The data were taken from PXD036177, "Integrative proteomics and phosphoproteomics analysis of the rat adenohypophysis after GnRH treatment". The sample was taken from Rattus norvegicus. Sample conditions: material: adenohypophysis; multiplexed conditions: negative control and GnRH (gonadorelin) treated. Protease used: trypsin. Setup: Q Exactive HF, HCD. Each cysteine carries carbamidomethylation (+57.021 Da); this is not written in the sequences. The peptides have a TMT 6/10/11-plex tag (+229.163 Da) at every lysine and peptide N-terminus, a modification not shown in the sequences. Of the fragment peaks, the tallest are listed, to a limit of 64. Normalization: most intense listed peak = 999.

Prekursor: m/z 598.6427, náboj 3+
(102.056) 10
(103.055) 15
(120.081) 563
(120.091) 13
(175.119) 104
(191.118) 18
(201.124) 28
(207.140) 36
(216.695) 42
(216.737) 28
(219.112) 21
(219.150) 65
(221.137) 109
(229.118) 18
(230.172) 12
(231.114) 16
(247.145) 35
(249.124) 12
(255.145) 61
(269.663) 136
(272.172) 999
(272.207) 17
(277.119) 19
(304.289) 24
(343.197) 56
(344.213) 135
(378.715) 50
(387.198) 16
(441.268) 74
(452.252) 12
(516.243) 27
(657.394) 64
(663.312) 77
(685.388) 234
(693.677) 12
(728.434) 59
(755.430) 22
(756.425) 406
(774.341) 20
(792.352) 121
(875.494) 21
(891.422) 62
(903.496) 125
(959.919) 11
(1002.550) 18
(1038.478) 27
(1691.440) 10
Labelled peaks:
* 175.119 = y1
* 272.172 = y2
* 387.198 = y3
* 516.243 = y4
* 663.312 = y5
* 792.352 = y6
* 891.422 = y7
* 344.213 = b2
* 441.268 = b3
* 685.388 = b5
* 756.425 = b6
* 903.496 = b7
* 255.145 = y2-17
* 774.341 = y6-18
* 657.394 = a5
* 728.434 = a6
* 875.494 = a7
* 191.118 = int. FA-28
* 201.124 = int. VE-28
* 219.112 = int. FA
* 219.150 = int. FV-28
* 229.118 = int. VE
* 247.145 = int. FV
* 249.124 = int. EF-28
* 277.119 = int. EF
* 102.056 = imm. E
* 120.081 = imm. F
* 230.172 = intact tag
Match: GGPPFAFVEFEDPR
Est. probability: 0.99
Elemental formula: C82[13C]4H121N18[15N]O23 | Calculated mass: 1792.8987 Da | Backbone bonds with an ion: 11 of 13 | From protein: Serine/arginine-rich splicing factor 1 (Srsf1, A0A8I6GMR8) | Location: 52-65